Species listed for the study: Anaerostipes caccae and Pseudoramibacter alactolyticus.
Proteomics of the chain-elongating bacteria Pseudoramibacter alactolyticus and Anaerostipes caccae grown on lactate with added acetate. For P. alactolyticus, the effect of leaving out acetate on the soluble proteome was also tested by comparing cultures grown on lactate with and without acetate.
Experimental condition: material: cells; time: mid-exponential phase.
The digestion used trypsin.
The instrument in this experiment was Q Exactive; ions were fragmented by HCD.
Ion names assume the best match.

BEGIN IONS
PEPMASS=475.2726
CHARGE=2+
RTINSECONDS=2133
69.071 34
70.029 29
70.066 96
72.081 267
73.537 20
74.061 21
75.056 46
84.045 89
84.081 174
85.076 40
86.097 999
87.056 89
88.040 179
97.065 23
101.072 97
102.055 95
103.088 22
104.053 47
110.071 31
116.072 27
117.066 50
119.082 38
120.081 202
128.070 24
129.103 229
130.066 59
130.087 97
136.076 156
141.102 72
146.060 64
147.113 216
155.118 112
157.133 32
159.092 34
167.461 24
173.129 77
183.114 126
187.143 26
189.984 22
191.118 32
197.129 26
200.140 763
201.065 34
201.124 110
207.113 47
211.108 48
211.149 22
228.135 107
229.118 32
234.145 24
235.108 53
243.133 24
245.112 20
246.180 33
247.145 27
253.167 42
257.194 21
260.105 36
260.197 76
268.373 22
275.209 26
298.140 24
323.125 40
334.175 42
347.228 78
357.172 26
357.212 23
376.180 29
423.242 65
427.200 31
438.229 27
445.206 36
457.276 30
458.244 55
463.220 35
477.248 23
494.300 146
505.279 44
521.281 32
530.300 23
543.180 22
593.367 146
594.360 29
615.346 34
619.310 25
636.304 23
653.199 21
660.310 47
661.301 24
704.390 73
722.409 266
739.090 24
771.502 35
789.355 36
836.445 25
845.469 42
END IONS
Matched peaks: y1 (147.113), y2 (260.197), y3 (347.228), y4 (494.300), y5 (593.367), y6 (722.409), b2 (228.135), b3 (357.172), y1-H2O (129.103), y1-NH3 (130.087), y6-H2O (704.390), b2-NH3 (211.108), a1 (87.056), a2 (200.140), int. SL-CO (173.129), int. SL-H2O (183.114), int. SL (201.124), int. FS-CO (207.113), int. EV (229.118), int. FS (235.108), int. IE (243.133), int. VF (247.145), int. VFS (334.175), int. EVFS (463.220), imm. V (72.081), imm. E-H2O (84.045), imm. K-NH3 (84.081), imm. L/I (86.097), imm. E (102.055), imm. F (120.081)
Rank 1: NIEVFSLK, probability 99%
Modifications: none | Formula: C44H72N10O13 | Monoisotopic mass: 948.5280 Da | Share of listed intensity explained: 64% | Cleavages seen: 6 of 7 | Protein: Large ribosomal subunit protein uL10 (rplJ, B0MHE3) | Residues: 101-108 | Precursor neutral mass: 948.531 Da